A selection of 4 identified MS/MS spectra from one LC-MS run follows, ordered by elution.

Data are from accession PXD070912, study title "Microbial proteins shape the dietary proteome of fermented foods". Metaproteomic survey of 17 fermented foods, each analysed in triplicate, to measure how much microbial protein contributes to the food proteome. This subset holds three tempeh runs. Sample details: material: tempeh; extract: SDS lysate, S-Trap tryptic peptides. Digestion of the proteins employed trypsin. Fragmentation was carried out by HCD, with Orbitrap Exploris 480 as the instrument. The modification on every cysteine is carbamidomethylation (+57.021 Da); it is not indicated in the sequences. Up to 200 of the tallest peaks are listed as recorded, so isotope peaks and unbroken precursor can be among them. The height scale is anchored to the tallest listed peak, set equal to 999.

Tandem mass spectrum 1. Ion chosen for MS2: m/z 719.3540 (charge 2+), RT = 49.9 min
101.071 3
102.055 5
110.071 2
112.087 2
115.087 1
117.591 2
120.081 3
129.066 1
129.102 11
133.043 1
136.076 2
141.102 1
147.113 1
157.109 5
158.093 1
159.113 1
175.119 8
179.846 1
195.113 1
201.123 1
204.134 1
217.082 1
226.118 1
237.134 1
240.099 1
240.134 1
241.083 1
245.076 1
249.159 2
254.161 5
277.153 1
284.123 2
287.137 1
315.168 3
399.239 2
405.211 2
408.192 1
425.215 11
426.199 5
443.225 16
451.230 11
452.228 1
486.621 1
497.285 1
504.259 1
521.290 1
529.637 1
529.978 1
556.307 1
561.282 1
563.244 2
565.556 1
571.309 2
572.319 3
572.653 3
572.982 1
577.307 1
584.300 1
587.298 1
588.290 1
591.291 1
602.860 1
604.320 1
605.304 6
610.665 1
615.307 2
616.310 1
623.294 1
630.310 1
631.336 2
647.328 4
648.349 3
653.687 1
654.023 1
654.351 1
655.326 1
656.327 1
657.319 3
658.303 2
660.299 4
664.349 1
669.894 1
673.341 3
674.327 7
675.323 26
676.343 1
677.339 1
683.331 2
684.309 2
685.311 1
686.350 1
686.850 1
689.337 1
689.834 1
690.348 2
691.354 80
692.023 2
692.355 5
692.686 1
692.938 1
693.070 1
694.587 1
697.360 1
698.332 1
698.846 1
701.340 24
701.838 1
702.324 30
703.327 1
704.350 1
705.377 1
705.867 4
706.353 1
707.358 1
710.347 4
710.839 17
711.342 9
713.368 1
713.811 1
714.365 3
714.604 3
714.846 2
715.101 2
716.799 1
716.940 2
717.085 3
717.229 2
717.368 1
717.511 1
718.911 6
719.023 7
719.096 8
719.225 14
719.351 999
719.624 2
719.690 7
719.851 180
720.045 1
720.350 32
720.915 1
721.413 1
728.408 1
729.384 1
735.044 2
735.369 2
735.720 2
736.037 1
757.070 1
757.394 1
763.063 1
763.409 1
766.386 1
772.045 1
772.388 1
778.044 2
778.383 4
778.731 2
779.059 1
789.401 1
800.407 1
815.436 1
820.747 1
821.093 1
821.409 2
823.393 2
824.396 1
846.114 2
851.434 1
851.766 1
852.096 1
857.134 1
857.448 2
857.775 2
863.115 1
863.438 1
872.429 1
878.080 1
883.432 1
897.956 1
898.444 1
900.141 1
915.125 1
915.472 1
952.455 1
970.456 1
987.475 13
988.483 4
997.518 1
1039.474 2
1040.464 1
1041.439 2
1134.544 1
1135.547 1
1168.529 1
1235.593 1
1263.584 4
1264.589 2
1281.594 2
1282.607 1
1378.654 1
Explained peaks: 175.119: y1 +R, 451.230: y3 +FE, 823.393: y7, 1039.474: y9 +SE, 1168.529: y10 +E, 1281.594: y11 +L, 399.239: b3 +RLE, 615.307: b5 +SE, 815.436: b7 +IS, 987.475: b9 +GD, 1134.544: b10 +F, 1263.584: b11 +E, 157.109: y1-H2O, 158.093: y1-NH3, 287.137: y2-NH3, 970.456: b9-NH3, 623.294: b11-H2O++, 1235.593: a11, 710.347: parent-H2O++, 710.839: parent-NH3++, 719.351: parent++, 102.055: imm E, 112.087: imm R-NH3, 120.081: imm F, 616.310: b5 isotope, 711.342: parent-NH3++ isotope, 719.851: parent++ isotope, 720.350: parent++ 2nd isotope, 824.396: y7 isotope, 988.483: b9 isotope, 1135.547: b10 isotope, 1264.589: b11 isotope, 1282.607: y11 isotope
Best hit: RLESEISGDFER (90%) / RLESELSGDFER (10%)
These differ only by I and L, which have the same mass.
Elemental formula: C60H96N18O23; Precursor error: +2.7 ppm; Neutral mass: 1436.693 Da

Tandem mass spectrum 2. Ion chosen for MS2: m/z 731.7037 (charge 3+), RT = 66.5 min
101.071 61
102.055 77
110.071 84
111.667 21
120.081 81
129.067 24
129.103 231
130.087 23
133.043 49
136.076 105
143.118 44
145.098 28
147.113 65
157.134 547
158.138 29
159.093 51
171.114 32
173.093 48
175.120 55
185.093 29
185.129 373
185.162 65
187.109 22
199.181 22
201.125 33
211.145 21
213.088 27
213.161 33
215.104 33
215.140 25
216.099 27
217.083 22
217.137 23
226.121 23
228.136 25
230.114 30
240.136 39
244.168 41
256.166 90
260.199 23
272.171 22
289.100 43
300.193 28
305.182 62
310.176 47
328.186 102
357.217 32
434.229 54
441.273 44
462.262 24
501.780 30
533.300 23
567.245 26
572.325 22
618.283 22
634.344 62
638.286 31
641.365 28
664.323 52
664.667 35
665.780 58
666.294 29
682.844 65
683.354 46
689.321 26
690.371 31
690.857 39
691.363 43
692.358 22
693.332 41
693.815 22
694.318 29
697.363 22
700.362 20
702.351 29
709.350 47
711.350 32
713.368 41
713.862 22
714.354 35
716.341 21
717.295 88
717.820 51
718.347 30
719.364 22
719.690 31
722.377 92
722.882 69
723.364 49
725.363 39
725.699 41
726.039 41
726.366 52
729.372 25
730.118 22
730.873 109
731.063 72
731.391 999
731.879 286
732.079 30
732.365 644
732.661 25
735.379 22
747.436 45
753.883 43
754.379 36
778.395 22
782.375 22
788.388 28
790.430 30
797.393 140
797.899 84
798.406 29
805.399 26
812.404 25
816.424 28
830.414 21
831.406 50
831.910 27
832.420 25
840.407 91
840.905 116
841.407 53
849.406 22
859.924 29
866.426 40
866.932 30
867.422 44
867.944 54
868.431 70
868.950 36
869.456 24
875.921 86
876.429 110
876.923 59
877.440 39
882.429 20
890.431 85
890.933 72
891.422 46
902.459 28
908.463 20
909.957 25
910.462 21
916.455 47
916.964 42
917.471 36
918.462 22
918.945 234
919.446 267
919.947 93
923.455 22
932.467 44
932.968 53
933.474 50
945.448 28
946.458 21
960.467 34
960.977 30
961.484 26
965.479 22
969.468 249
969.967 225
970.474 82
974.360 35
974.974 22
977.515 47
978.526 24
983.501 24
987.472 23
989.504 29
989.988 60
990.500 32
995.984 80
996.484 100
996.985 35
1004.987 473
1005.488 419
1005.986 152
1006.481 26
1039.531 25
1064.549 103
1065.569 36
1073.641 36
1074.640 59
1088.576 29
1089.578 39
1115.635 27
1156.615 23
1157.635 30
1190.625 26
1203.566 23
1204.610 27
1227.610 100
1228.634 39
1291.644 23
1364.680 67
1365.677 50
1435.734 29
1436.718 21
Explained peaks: 147.113: y1 +K, 305.182: y3 +GT, 434.229: y4 +E, 533.300: y5 +V, 634.344: y6 +T, 747.436: y7 +I, 977.515: y9 +TE, 1064.549: y10 +S, 1227.610: y11 +Y, 1364.680: y12 +H, 682.844: y12++, 1435.734: y13 +A, 718.347: y13++, 753.883: y14++ +A, 797.393: y15++ +S, 890.431: y16++ +W, 918.945: y17++ +G, 969.468: y18++ +T, 1004.987: y19++ +A, 185.129: b2 +AL, 256.166: b3 +A, 357.217: b4 +T, 129.103: y1-H2O, 130.087: y1-NH3, 709.350: y13-H2O++, 788.388: y15-H2O++, 909.957: y17-H2O++, 960.467: y18-H2O++, 995.984: y19-H2O++, 157.134: a2, 145.098: int(AT-CO), 173.093: int(AT), 201.125: int(TV), 215.140: int(IT), 230.114: int(ATG), 102.055: imm E, 110.071: imm H, 136.076: imm Y, 159.093: imm W, 158.138: a2 isotope, 754.379: y14++ isotope, 797.899: y15++ isotope, 798.406: y15++ 2nd isotope, 890.933: y16++ isotope, 910.462: y17-H2O++ isotope, 919.446: y17++ isotope, 919.947: y17++ 2nd isotope, 969.967: y18++ isotope, 970.474: y18++ 2nd isotope, 978.526: y9 isotope, 996.484: y19-H2O++ isotope, 996.985: y19-H2O++ 2nd isotope, 1005.488: y19++ isotope, 1005.986: y19++ 2nd isotope, 1006.481: y19++ 3rd isotope, 1365.677: y12 isotope
Best hit: ALATGWSAAHYSTEITVEGTK (99%)
Elemental formula: C97H149N25O33; Precursor error: +6.5 ppm; Neutral mass: 2192.089 Da

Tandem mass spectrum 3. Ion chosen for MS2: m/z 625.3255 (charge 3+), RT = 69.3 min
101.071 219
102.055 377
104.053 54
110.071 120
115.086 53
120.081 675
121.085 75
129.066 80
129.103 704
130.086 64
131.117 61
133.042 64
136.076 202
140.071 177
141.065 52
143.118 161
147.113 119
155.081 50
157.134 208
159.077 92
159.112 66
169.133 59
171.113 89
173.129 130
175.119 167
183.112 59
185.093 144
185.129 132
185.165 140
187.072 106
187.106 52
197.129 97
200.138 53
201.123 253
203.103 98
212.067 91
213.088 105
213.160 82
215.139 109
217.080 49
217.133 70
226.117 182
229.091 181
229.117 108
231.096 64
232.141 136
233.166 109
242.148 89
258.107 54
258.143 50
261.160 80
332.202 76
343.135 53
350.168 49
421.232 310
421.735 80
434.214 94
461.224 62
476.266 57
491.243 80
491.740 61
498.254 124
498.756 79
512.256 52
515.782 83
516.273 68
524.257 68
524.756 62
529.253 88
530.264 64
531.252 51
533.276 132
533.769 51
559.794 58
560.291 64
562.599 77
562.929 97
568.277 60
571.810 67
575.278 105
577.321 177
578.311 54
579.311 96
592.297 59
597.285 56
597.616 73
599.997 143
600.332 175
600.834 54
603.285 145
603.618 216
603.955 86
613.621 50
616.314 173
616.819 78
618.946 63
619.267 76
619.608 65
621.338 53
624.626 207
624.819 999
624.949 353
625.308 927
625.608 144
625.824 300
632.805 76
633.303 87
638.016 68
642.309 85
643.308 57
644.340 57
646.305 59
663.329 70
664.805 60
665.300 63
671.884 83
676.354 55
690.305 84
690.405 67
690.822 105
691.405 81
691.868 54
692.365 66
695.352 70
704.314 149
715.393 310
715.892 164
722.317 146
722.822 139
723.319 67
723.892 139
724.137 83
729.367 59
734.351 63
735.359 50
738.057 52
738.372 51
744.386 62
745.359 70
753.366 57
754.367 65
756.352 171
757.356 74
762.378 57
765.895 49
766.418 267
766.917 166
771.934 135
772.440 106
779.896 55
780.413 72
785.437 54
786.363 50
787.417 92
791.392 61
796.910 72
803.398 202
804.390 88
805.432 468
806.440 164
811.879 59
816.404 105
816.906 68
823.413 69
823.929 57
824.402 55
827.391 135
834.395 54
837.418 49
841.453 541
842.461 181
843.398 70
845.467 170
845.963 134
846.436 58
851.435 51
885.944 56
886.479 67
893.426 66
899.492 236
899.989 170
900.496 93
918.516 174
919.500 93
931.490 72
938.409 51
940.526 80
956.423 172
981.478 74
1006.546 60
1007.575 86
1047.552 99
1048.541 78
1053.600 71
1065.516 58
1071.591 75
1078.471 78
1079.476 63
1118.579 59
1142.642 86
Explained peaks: 147.113: y1 +K, 577.321: y5, 690.405: y6 +I, 805.432: y7 +D, 918.516: y8 +I, 1047.552: y9 +E, 779.896: y16++, 837.418: y17++ +D, 592.297: y18+++ +T, 201.123: b2 +VT, 642.309: b7, 756.352: b9 +GG, 827.391: b10 +A, 956.423: b11 +E, 129.103: y1-H2O, 130.086: y1-NH3, 258.143: y2-H2O, 560.291: y5-NH3, 787.417: y7-H2O, 579.311: y11-H2O++, 183.112: b2-H2O, 173.129: a2, 102.055: imm E, 643.308: b7 isotope, 757.356: b9 isotope, 806.440: y7 isotope
Best hit: VTDPTGAGGAEIDITTVEK (90%)
Elemental formula: C79H132N20O32; Precursor error: +12.3 ppm; Neutral mass: 1872.955 Da

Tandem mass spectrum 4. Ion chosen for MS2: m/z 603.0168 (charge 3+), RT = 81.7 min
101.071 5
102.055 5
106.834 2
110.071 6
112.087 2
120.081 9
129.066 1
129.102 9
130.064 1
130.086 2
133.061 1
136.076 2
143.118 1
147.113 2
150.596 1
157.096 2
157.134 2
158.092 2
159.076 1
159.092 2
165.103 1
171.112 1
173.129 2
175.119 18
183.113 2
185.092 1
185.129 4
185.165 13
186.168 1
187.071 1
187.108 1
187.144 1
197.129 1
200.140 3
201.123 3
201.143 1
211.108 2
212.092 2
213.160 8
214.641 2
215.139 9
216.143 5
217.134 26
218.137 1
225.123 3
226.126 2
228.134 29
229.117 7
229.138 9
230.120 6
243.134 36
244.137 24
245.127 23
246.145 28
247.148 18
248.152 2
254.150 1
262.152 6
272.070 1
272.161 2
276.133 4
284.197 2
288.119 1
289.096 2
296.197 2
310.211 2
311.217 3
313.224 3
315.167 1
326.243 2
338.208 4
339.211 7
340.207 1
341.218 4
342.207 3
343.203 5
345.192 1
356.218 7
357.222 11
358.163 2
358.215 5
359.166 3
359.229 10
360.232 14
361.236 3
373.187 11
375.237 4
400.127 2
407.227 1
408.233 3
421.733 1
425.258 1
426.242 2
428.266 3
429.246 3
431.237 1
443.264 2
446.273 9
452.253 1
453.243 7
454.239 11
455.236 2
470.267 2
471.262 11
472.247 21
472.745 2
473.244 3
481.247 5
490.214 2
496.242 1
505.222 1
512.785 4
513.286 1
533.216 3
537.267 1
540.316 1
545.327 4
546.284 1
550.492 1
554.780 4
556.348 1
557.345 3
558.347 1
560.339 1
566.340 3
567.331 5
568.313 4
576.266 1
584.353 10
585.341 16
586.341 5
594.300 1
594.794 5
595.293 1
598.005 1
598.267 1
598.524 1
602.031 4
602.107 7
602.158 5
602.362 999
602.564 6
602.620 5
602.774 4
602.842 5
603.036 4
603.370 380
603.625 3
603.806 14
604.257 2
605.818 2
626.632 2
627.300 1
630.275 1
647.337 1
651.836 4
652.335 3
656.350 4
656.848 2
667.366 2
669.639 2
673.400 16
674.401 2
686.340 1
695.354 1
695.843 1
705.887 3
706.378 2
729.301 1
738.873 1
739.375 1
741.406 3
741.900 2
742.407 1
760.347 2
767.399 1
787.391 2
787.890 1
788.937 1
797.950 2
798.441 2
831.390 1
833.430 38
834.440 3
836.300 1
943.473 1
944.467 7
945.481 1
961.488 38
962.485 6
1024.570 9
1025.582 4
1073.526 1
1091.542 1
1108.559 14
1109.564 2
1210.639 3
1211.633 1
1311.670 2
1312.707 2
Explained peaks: 147.113: y1 +K, 431.237: y3 +FH, 667.366: y5 +VH, 1024.570: y8 +PFL, 512.785: y8++, 1210.639: y10 +GE, 605.818: y10++, 1311.670: y11 +T, 656.350: y11++, 705.887: y12++ +V, 741.406: y13++ +A, 797.950: y14++ +L, 213.160: b2 +LV, 326.243: b3 +L, 129.102: y1-H2O, 130.086: y1-NH3, 568.313: y9-H2O++, 647.337: y11-H2O++, 788.937: y14-H2O++, 185.165: a2, 102.055: imm E, 110.071: imm H, 120.081: imm F, 186.168: a2 isotope, 513.286: y8++ isotope, 656.848: y11++ isotope, 1025.582: y8 isotope, 1211.633: y10 isotope
Best hit: LVLAVTGEPFLVHFHK (90%)
Elemental formula: C88H135N21O20; Precursor error: +5.2 ppm; Neutral mass: 1806.029 Da